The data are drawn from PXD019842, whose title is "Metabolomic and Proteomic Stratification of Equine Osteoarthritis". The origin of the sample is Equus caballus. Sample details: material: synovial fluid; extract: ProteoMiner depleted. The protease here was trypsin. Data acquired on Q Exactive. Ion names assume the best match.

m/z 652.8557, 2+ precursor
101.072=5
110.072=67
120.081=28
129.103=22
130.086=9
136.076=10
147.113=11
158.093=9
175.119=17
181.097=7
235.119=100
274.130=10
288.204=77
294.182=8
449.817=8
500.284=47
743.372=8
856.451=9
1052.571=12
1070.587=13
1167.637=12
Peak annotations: 101.072 Q immonium, 110.072 H immonium, 158.093 y1-NH3, 175.119 y1, 235.119 b2, 288.204 y2, 500.284 y4, 743.372 y6, 856.451 y7, 1052.571 y9-H2O, 1070.587 y9, 1167.637 y10
Proposed peptides:
  HPTLLQDPDLR: confident, 99%
Chemical formula: C57H93N17O18; Precursor mass error: +6.4 ppm; Matched intensity: 77%; Backbone bonds with an ion: 7 of 10; Order taken from the database: T3-L4, Q6-D7, P8-D9